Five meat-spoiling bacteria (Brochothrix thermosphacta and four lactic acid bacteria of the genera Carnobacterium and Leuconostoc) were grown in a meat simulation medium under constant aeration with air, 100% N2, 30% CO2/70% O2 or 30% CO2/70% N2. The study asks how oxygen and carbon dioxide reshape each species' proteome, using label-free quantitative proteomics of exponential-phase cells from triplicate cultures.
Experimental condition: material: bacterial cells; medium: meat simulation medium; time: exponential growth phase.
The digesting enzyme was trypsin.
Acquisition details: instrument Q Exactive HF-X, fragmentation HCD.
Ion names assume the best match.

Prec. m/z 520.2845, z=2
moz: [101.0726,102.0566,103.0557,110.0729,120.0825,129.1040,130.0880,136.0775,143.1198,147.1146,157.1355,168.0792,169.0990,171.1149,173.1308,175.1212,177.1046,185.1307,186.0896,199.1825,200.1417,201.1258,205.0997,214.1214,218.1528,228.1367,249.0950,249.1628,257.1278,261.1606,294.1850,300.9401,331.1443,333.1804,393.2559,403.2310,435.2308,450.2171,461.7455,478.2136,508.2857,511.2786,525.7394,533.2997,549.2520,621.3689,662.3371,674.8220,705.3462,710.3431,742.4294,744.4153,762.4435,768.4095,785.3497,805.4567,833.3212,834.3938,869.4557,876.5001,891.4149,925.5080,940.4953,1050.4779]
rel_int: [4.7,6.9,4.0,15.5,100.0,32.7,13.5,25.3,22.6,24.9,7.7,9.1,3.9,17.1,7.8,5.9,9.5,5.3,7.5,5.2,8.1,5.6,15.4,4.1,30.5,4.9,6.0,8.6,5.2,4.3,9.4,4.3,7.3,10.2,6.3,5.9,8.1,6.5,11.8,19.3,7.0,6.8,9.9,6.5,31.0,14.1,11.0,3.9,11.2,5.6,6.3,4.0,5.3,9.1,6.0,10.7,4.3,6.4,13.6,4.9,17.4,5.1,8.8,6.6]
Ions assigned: [(147.11, "y1 +K"), (294.19, "y2 +F"), (393.26, "y3 +V"), (508.29, "y4 +D"), (621.37, "y5 +I"), (768.41, "y6 +M(+15.99)"), (869.46, "y7 +T"), (435.23, "y7^2+"), (940.50, "y8 +A"), (171.11, "b2 +VA"), (129.10, "y1-18"), (130.09, "y1-17"), (805.46, "y7-64"), (403.23, "y7-64^2+"), (876.50, "y8-64"), (461.75, "y8-18^2+"), (143.12, "a2"), (511.28, "prec-18^2+"), (120.08, "immonium F")]
Peptide: VATM(+15.99)IDVFK, probability 0.99
Modifications: oxidation on M4; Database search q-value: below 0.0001; Neutral mass: 1038.554 Da; Stretches of unproven order: none